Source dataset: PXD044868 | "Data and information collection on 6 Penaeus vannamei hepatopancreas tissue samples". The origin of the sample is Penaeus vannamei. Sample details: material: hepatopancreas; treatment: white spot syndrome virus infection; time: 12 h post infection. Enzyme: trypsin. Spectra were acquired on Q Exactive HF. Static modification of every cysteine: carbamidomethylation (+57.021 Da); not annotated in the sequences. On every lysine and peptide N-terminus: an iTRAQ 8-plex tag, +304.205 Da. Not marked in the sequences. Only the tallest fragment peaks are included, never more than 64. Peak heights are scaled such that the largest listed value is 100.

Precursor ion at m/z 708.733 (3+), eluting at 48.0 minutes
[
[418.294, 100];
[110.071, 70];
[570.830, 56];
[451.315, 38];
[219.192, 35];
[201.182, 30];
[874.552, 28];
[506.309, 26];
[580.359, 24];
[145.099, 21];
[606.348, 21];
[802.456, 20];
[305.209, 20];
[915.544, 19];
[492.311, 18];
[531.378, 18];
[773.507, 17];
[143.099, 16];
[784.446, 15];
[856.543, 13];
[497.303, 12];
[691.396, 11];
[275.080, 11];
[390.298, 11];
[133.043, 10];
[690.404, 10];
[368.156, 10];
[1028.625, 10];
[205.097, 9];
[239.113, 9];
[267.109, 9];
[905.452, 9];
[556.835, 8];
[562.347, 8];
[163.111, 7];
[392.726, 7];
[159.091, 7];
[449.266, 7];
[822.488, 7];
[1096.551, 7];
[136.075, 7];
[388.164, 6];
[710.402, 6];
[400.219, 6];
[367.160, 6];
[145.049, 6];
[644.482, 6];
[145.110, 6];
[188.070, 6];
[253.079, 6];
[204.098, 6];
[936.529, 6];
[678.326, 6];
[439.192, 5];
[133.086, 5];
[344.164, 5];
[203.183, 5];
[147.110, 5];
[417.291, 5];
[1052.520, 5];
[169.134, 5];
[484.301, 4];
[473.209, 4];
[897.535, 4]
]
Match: LPEGTIICNLEEK
Probability: 99%
Next best: none in contention
Modified residues: only the fixed ones
Theoretical neutral mass: 2123.1758 Da
Intensity explained: 35%
Order taken from the database: P2-T5, L10-E11
Peak identities: [(418.294, "b1"), (451.315, "y1"), (580.359, "y2"), (802.456, "b5"), (305.209, "intact tag"), (915.544, "b6"), (784.446, "b5-H2O"), (691.396, "y3-H2O"), (390.298, "a1"), (133.043, "imm C(cam)"), (1028.625, "b7"), (562.347, "y2-H2O"), (822.488, "y4"), (1096.551, "y6"), (388.164, "int. ICN"), (936.529, "y5"), (897.535, "b6-H2O")]